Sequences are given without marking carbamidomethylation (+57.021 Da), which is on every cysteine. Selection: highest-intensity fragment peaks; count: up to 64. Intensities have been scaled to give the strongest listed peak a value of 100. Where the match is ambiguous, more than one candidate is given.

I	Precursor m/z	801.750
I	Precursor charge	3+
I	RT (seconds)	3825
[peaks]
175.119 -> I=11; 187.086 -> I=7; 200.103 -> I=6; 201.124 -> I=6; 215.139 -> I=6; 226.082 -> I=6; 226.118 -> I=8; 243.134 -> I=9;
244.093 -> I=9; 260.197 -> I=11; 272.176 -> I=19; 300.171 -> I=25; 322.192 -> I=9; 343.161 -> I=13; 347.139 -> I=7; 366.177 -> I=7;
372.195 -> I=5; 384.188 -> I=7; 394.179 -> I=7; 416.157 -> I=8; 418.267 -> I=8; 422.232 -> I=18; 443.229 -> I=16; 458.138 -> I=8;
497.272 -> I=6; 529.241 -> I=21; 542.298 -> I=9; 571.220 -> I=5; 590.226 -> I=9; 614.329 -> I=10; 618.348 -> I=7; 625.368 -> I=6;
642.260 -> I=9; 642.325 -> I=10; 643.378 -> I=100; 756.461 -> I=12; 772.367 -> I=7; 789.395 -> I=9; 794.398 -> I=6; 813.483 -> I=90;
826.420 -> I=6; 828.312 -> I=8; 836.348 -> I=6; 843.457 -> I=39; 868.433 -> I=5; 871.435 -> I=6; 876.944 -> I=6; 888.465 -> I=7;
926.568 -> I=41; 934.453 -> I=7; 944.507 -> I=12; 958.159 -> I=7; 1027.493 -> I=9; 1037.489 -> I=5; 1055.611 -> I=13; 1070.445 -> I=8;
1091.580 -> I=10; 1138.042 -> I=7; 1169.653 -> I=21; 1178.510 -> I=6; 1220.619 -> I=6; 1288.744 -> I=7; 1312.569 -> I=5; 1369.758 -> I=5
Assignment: LWNDIFVM[Oxidation]AQNEIGLPQGTIK
Certainty: 99%
Modified residues: oxidation on M8
Chemical formula: C109H171N27O32S
Calculated mass: 2402.2304 Da
Share of listed intensity explained: 65%
Cleavages seen: 13 of 20
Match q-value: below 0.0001
Protein match: Malate synthase (aceB, Q0K9K7)
Organism: Cupriavidus necator
Neutral mass: 2402.228 Da
Peak annotations: 643.378 y6 | 813.483 y8 | 926.568 y9 | 300.171 b2 | 1169.653 y11 | 529.241 b4 | 272.176 a2 | 1055.611 y10 | 343.161 int. NDI | 756.461 y7 | 260.197 y2 | 642.325 b5 | 614.329 a5 | 322.192 y6++ | 789.395 b6 | 243.134 int. EI | 244.093 int. NE | 416.157 int. WND | 226.118 int. PQ | 418.267 y4 | 888.465 b7 | 772.367 b6-NH3 | 384.188 int. PQGT | 347.139 int. M[Oxidation]AQ | 394.179 int. FVM[Oxidation] | 625.368 y6-H2O | 871.435 b7-NH3 | 200.103 int. AQ | 215.139 int. TI | 497.272 int. PQGTI | 201.124 y4-NH3++ | 226.082 int. NE-H2O

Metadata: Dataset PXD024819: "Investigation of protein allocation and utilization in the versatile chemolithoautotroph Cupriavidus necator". Origin (species): Cupriavidus necator H16. Sample details: strain: H16 (DSM 428); genome: GCA_000009285.2; material: whole cells; setting: chemostat steady state; medium: minimal medium, ammonium limitation (fructose carbon source); dilution rate: 0.20 per hour. Digestion protease: trypsin. Acquired on Q Exactive HF with HCD.